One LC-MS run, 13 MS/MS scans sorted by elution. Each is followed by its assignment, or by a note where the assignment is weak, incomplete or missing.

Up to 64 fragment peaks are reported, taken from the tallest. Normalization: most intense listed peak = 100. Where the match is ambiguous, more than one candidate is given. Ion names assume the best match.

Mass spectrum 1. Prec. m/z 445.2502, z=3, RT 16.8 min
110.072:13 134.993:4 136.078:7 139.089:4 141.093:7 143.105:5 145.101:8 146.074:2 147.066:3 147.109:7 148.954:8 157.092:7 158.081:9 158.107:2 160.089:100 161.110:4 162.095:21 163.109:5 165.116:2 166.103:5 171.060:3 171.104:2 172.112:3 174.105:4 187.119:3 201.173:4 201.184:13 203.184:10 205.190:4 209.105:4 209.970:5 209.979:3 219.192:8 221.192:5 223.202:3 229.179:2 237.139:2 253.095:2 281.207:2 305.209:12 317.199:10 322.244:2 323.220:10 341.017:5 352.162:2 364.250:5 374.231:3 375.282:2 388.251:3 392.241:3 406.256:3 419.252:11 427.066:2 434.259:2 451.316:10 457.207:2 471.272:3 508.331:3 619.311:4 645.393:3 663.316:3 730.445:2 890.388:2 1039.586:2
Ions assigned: -
Leading candidate: no peptide assigned
Observed mass: 1332.729 Da

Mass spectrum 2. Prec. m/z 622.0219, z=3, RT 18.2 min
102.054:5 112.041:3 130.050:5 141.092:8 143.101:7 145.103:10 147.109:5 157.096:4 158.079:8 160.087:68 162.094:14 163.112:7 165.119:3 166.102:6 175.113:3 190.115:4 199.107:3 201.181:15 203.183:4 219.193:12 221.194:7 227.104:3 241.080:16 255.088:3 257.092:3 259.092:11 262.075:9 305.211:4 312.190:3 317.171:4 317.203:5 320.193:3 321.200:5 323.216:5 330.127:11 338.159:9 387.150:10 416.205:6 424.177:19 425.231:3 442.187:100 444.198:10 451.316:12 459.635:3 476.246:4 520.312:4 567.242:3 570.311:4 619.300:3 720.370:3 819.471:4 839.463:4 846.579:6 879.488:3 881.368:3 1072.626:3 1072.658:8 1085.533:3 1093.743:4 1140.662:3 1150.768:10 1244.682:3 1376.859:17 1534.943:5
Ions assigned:
451.316 → y1 +K[iTRAQ8plex]
1093.743 → y4 +PIK[iTRAQ8plex]
1150.768 → y5 +G
1376.859 → y7 +PE
1534.943 → y9 +GT
130.050 → b1 +[Acetyl]-S
259.092 → b2 +E
330.127 → b3 +A
387.150 → b4 +G
241.080 → b2-H2O
567.242 → b6-H2O
102.054 → a1
305.211 → intact tag
Leading candidate: [Acetyl]-SEAGTPEGPIK[iTRAQ8plex]K[iTRAQ8plex]
Match confidence: 90%
Calculated mass: 1863.0563 Da; Bonds covered: 8 of 11; Observed mass: 1863.044 Da; Order not fixed by the main ion series: P6-E7, P9-K11

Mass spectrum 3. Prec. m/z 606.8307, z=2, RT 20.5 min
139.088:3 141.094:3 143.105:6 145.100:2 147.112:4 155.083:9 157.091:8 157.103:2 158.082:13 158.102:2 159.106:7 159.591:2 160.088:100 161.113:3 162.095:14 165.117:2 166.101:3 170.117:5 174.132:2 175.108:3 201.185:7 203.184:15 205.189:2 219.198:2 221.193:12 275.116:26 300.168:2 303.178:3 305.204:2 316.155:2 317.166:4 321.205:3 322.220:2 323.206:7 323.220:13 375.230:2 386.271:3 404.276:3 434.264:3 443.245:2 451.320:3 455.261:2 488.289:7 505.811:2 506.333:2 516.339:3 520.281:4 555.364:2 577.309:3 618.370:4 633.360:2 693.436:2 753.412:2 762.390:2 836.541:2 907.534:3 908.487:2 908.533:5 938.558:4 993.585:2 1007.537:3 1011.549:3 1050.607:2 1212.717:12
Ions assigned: -
Leading candidate: unknown
Observed mass: 1211.647 Da

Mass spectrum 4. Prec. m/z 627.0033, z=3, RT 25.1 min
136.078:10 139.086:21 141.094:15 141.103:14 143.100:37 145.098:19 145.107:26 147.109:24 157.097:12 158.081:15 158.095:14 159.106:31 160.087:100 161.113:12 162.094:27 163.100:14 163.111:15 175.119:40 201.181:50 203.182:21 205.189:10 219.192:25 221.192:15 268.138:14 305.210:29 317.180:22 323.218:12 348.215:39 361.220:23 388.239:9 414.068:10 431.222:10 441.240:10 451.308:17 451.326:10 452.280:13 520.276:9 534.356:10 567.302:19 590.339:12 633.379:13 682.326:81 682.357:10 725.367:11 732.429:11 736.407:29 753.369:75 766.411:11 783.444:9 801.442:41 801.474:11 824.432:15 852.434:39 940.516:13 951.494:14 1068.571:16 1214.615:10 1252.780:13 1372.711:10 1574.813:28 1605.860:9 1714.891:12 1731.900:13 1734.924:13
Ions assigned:
175.119 → y1 +R
361.220 → y3 +SV
801.442 → y7
1372.711 → y11
1605.860 → b11
158.095 → y1-NH3
783.444 → y7-H2O
940.516 → y8-NH3
1068.571 → y9-NH3
590.339 → b3-H2O
305.210 → intact tag
Leading candidate: [iTRAQ8plex]-TTTWQRPTLESVR
Match confidence: 50%
Observed mass: 1877.988 Da

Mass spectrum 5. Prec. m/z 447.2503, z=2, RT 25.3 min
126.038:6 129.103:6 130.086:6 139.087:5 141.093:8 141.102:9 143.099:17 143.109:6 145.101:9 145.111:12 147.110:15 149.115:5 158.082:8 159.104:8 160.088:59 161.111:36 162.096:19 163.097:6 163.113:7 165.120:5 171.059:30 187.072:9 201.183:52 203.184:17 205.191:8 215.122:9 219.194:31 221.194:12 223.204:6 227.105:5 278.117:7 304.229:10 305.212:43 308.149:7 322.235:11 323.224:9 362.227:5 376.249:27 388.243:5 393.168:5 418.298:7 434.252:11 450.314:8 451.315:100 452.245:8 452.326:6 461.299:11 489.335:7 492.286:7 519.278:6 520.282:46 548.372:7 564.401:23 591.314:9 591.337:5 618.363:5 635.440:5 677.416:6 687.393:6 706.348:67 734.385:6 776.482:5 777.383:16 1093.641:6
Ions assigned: -
Leading candidate: unidentified
Observed mass: 892.486 Da

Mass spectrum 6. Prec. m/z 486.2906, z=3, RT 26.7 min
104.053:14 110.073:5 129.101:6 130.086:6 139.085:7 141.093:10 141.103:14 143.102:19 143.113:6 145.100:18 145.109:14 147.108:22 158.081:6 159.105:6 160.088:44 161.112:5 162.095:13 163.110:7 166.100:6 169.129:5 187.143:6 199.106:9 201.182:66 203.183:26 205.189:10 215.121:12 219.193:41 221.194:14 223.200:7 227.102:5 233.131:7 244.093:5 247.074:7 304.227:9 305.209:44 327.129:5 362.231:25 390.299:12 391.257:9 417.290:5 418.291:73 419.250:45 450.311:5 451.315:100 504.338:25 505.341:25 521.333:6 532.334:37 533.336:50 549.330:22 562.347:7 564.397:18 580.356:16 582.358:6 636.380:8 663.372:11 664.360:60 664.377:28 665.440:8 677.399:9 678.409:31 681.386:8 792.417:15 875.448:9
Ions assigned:
451.315 → y1 +K[iTRAQ8plex]
564.397 → y2 +L
665.440 → y3 +T
418.291 → b1 +[iTRAQ8plex]-I
549.330 → b2 +M
664.360 → b3 +D
792.417 → b4 +Q
875.448 → b5-H2O
390.299 → a1
521.333 → a2
104.053 → immonium M
305.209 → intact tag
Leading candidate: [iTRAQ8plex]-IMDQTLK[iTRAQ8plex]
Match confidence: 90%
Calculated mass: 1455.8581 Da; Bonds covered: 6 of 6; Observed mass: 1455.850 Da; Order not fixed by the main ion series: none

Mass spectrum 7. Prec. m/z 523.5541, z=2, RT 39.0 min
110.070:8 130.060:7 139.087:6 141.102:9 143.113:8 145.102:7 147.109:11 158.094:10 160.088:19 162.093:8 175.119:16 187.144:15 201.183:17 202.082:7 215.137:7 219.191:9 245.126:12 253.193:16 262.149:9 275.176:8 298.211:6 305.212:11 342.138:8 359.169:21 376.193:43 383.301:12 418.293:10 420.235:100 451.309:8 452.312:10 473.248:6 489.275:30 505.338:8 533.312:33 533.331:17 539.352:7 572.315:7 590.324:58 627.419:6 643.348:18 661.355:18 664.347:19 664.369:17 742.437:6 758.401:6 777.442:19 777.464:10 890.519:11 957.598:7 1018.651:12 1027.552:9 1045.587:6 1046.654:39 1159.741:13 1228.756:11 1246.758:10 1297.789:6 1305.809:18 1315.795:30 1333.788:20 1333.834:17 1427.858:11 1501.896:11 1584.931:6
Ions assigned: -
Leading candidate: none found
Observed mass: 1045.094 Da

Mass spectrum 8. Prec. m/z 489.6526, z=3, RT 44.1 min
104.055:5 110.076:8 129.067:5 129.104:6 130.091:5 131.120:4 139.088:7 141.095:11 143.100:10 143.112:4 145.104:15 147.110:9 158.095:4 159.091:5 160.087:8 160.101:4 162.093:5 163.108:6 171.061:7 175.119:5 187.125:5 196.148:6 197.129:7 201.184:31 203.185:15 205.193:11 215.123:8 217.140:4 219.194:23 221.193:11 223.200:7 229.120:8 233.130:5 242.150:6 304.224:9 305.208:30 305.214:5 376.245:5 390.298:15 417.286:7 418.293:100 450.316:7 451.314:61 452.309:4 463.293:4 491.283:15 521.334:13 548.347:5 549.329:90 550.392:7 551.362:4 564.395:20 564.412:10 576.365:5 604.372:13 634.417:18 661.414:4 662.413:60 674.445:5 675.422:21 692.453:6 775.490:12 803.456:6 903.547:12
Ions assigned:
451.314 → y1 +K[iTRAQ8plex]
564.395 → y2 +I
692.453 → y3 +Q
418.293 → b1 +[iTRAQ8plex]-L
549.329 → b2 +M
662.413 → b3 +L
775.490 → b4 +L
903.547 → b5 +Q
674.445 → y3-H2O
675.422 → y3-NH3
390.298 → a1
521.334 → a2
634.417 → a3
305.208 → intact tag
Leading candidate: [iTRAQ8plex]-LMLLQIK[iTRAQ8plex]
Match confidence: 90%
Calculated mass: 1465.9516 Da; Bonds covered: 6 of 6; Observed mass: 1465.936 Da; Order not fixed by the main ion series: none

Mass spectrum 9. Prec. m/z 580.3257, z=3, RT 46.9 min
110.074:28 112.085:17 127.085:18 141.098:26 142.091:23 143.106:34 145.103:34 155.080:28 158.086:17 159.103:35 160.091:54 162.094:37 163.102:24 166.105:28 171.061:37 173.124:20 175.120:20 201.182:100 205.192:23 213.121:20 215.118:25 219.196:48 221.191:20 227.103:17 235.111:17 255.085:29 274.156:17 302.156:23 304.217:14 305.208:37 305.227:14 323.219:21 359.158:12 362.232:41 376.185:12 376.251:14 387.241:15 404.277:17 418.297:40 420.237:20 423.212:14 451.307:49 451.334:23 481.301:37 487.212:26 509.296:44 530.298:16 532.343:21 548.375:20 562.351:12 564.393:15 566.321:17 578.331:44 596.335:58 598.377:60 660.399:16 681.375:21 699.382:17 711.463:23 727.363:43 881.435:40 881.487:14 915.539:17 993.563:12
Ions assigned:
451.307 → y1 +K[iTRAQ8plex]
598.377 → y2 +F
711.463 → y3 +L
915.539 → y5 +GF
362.232 → b1 +[iTRAQ8plex]-G
509.296 → b2 +F
596.335 → b3 +S
727.363 → b4 +M
881.435 → b6 +PG
578.331 → b3-H2O
481.301 → a2
305.208 → intact tag
Leading candidate: [iTRAQ8plex]-GFSMPGFLFK[iTRAQ8plex]
Match confidence: 95%
Calculated mass: 1737.9738 Da; Bonds covered: 9 of 9; Observed mass: 1737.955 Da; Order not fixed by the main ion series: none

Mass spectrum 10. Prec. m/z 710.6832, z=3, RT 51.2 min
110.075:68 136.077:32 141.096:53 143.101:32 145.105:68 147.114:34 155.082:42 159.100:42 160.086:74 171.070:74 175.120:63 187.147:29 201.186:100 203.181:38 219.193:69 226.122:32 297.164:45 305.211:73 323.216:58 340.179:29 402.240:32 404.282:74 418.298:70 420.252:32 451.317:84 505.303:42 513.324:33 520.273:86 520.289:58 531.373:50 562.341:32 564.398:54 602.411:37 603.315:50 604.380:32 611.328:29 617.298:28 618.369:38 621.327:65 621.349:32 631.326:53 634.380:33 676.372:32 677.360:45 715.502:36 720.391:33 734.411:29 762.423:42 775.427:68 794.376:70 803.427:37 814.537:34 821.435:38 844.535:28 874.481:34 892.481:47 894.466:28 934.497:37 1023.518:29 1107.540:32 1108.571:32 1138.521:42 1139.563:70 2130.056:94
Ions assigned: -
Leading candidate: not identified
Observed mass: 2129.028 Da

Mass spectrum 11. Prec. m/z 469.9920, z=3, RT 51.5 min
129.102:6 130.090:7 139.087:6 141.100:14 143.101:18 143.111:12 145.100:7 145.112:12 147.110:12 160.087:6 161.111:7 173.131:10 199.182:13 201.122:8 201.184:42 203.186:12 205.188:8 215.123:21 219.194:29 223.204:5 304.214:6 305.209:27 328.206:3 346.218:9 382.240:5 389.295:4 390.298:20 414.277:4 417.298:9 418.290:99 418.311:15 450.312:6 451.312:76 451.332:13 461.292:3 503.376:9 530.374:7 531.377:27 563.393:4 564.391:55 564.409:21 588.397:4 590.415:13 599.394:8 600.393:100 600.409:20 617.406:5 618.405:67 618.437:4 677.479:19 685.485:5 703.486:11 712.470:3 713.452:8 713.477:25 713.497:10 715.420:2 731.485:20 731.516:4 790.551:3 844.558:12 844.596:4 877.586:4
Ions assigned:
451.312 → y1 +K[iTRAQ8plex]
564.391 → y2 +L
677.479 → y3 +L
790.551 → y4 +I
877.586 → y5 +S
418.290 → b1 +[iTRAQ8plex]-I
531.377 → b2 +L
618.405 → b3 +S
731.485 → b4 +I
844.558 → b5 +L
600.393 → b3-H2O
713.477 → b4-H2O
390.298 → a1
503.376 → a2
590.415 → a3
201.122 → int. LS
305.209 → intact tag
Leading candidate: [iTRAQ8plex]-ILSILLK[iTRAQ8plex]
Match confidence: 70%
Observed mass: 1406.954 Da

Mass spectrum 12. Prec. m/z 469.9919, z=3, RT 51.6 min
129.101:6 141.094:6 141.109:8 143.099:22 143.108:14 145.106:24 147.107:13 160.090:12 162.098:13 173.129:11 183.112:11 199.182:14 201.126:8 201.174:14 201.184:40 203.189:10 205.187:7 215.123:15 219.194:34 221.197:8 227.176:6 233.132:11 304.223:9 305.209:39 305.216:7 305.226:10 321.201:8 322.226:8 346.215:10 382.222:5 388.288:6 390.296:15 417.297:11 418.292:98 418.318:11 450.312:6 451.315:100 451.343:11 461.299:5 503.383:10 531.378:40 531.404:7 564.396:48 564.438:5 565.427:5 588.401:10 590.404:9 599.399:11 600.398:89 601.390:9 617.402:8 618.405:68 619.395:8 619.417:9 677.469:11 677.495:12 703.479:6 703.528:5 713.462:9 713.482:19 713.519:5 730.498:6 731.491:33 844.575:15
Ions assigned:
451.315 → y1 +K[iTRAQ8plex]
564.396 → y2 +L
418.292 → b1 +[iTRAQ8plex]-I
531.378 → b2 +L
618.405 → b3 +S
731.491 → b4 +I
844.575 → b5 +L
600.398 → b3-H2O
713.482 → b4-H2O
390.296 → a1
503.383 → a2
305.209 → intact tag
Leading candidate: [iTRAQ8plex]-ILSILLK[iTRAQ8plex]
Match confidence: 75%
Observed mass: 1406.954 Da

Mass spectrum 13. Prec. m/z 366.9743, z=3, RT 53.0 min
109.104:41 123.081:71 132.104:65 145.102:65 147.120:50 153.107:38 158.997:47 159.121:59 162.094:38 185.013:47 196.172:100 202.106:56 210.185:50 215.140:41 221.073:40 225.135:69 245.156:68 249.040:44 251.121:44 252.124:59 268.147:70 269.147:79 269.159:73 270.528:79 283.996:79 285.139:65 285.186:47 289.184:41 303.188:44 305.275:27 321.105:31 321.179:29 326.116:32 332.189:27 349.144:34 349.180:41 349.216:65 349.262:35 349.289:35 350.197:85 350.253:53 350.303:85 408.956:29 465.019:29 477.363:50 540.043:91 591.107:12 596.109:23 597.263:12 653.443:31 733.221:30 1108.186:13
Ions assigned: -
Leading candidate: unknown
Observed mass: 1097.901 Da

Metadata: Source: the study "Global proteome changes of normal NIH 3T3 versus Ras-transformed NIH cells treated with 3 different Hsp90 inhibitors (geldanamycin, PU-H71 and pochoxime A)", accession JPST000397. This one is from Mus musculus. Experimental condition: material: cultured fibroblast cells; time: 24 h treatment; medium: DMEM with 10% fetal bovine serum; mixed in run: normal NIH-3T3 and Ras-transformed NIH-3T3 cells treated with vehicle (DMSO), geldanamycin, PU-H71 or pochoxime A. The digest was prepared with trypsin. Tandem mass spectra were obtained on TripleTOF 5600.